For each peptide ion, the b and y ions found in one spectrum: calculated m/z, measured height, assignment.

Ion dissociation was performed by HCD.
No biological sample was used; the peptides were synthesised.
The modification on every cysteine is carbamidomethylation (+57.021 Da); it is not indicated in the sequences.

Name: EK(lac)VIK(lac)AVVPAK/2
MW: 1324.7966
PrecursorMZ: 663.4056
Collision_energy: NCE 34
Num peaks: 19
147.113 17 y1
218.150 11 y2
315.203 100 y3
330.166 32 b2
371.721 1 b5^2
392.750 3 y7^2
407.239 1 b6^2
414.271 20 y4
429.234 17 b3
449.292 5 y8^2
513.340 7 y5
542.318 2 b4
584.377 25 y6
742.435 2 b5
784.493 28 y7
813.472 4 b6
897.577 29 y8
912.540 2 b7
996.645 22 y9

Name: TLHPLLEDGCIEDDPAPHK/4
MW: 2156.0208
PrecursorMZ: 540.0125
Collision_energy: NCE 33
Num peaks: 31
147.113 15 y1
215.139 15 b2
275.161 30 y5^2
281.671 2 b5^2
284.172 13 y2
332.674 4 y6^2
338.213 5 b6^2
352.198 67 b3
381.224 65 y3
390.188 4 y7^2
402.734 5 b7^2
449.251 6 b4
452.262 8 y4
454.709 5 y8^2
488.759 3 b9^2
511.251 16 y9^2
549.314 100 y5
562.335 66 b5
591.266 3 y10^2
619.777 4 y11^2
648.304 3 y17^3
664.341 18 y6
675.419 37 b6
677.291 4 y12^2
779.368 37 y7
804.461 11 b7
908.411 51 y8
919.488 4 b8
976.510 6 b9
1021.495 25 y9
1136.541 5 b10

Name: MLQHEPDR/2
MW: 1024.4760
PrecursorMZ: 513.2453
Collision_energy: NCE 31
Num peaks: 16
175.119 100 y1
245.132 16 b2
290.146 1 y2
327.154 37 y5^2
368.676 3 b6^2
373.190 6 b3
387.199 43 y3
391.183 14 y6^2
447.725 6 y7^2
510.249 9 b4
516.241 33 y4
639.292 8 b5
653.300 60 y5
781.359 40 y6
851.372 1 b7
894.443 6 y7

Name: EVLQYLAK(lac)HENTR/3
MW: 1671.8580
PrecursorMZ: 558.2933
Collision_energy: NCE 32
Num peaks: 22
175.119 37 y1
229.118 33 b2
276.167 23 y2
328.659 9 y5^2
342.202 11 b3
390.210 26 y3
428.717 28 y6^2
464.236 55 y7^2
470.261 3 b4
509.284 1 b8^2
519.252 29 y4
520.778 53 y8^2
602.309 100 y9^2
633.324 2 b5
656.311 70 y5
666.339 13 y10^2
722.881 46 y11^2
772.415 2 y12^2
856.427 28 y6
927.464 49 y7
1040.548 21 y8
1203.612 17 y9

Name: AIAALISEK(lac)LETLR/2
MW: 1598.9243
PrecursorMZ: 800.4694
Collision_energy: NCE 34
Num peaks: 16
175.119 47 y1
185.128 29 b2
256.166 62 b3
288.203 9 y2
327.203 70 b4
389.251 13 y3
440.287 22 b5
518.293 12 y4
553.371 12 b6
631.377 17 y5
831.493 13 y6
960.536 24 y7
1047.568 100 y8
1160.652 64 y9
1273.736 23 y10
1415.810 33 y12

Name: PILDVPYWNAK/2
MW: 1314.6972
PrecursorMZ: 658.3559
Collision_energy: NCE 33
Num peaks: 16
147.113 13 y1
211.144 73 b2
218.150 10 y2
324.228 9 b3
332.193 21 y3
389.698 2 y6^2
439.255 54 b4
518.272 26 y4
538.324 7 b5
681.336 9 y5
778.388 100 y6
877.457 33 y7
984.519 2 b8
992.484 28 y8
1105.568 57 y9
1218.652 10 y10

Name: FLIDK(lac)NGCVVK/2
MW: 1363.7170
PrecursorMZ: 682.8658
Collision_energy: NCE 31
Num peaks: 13
147.113 50 y1
246.181 28 y2
261.160 100 b2
338.676 2 y6^2
345.197 1 b5^2
345.250 13 y3
374.244 6 b3
489.271 5 b4
562.302 8 y5
609.813 1 b10^2
876.461 1 y7
991.488 5 y8
1020.482 6 b8

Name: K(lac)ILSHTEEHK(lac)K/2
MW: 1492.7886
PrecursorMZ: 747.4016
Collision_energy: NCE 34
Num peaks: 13
314.207 63 b2
347.229 57 y2
427.292 20 b3
484.288 33 y3
490.743 17 y7^2
590.801 46 y9^2
674.349 24 b10^2
843.421 25 y6
980.480 47 y7
1010.515 29 b8
1067.512 68 y8
1147.574 43 b9
1180.596 100 y9

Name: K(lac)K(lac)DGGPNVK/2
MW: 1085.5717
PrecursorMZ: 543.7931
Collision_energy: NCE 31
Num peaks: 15
147.113 39 y1
246.181 5 y2
401.239 29 b2
421.206 6 b7^2
443.735 1 y8^2
457.277 10 y4
470.740 4 b8^2
516.266 20 b3
571.320 35 y6
630.309 21 b5
686.347 100 y7
727.362 1 b6
841.405 21 b7
886.463 40 y8
940.473 4 b8

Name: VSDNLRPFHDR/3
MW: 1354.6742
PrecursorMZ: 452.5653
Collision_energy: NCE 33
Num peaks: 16
175.119 42 y1
187.108 5 b2
214.106 1 y3^2
290.146 3 y2
336.167 2 y5^2
414.217 2 y6^2
427.205 3 y3
470.759 5 y7^2
527.781 33 y8^2
574.273 1 y4
585.294 25 y9^2
591.289 1 b10^2
628.810 100 y10^2
671.326 30 y5
685.363 1 b6
827.427 1 y6

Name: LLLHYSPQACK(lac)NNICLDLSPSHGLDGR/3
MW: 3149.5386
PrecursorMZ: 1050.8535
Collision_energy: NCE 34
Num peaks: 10
175.119 100 y1
227.175 18 b2
232.140 44 y2
517.273 19 y5
640.382 19 b5
727.414 21 b6
838.417 44 y8
925.449 32 y9
1038.533 37 y10
1153.560 26 y11

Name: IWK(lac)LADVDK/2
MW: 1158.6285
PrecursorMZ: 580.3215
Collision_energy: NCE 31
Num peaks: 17
147.113 31 y1
262.140 17 y2
300.171 35 b2
361.208 19 y3
400.221 1 b6^2
430.740 3 y7^2
449.755 1 b7^2
476.235 17 y4
500.287 36 b3
523.779 30 y8^2
547.272 32 y5
660.356 64 y6
684.408 1 b5
799.435 1 b6
860.472 100 y7
898.503 1 b7
1046.552 25 y8